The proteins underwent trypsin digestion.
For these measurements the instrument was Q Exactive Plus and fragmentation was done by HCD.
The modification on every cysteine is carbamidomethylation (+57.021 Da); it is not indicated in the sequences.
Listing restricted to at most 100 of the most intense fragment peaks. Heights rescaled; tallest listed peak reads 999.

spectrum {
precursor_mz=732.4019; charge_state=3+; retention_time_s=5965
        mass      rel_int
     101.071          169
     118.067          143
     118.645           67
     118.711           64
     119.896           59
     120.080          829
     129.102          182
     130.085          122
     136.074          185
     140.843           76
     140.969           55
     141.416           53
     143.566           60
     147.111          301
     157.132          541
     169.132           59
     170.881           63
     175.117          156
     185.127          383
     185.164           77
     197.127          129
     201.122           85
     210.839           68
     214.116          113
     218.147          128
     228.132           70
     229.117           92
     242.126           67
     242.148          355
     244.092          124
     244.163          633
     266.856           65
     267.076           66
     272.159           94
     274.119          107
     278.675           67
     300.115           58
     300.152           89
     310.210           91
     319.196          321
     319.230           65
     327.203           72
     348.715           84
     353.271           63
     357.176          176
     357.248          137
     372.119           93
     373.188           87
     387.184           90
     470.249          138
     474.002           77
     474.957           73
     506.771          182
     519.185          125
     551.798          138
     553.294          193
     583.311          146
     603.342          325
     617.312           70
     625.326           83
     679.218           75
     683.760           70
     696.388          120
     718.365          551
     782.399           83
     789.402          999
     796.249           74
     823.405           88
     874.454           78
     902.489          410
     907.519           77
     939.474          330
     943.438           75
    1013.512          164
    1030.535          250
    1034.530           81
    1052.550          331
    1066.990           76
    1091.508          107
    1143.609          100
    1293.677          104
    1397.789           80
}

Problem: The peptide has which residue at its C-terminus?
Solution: K = lysine.

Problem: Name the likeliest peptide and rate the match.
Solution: ALSDPVLQDILQLADGNITAK
P(correct): 99%

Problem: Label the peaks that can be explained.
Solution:
y8+: 789.402
a3+: 244.163
y7+: 718.365
a2+: 157.132
y9+: 902.489
b2+: 185.127
internal LQ: 242.148
b10+: 1052.550
b9+: 939.474
y6+: 603.342
y3+: 319.196
y1+: 147.111
y10+: 1030.535
internal PVLQD: 553.294
y1-H2O+: 129.102
y10-H2O++: 506.771
internal LQD: 357.176
Imm-Q: 101.071
y10-NH3+: 1013.512
b6+: 583.311
internal PV: 197.127
y2+: 218.147
internal QD: 244.092
y1-NH3+: 130.085
b7+: 696.388
b12+: 1293.677
y11+: 1143.609
b3+: 272.159
internal DI: 229.117
internal PVL: 310.210
b4+: 387.184
internal LAD: 300.152
y2-NH3+: 201.122
b10-H2O+: 1034.530
internal NI: 228.132
internal PV-CO: 169.132
internal SDP: 300.115

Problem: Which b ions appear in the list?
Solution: b2, b3, b4, b6, b7, b9, b10 and b12.

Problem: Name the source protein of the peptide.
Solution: PsbP C-terminal domain-containing protein (AXG93_1823s1040, A0A176VY28), residues 231 to 251.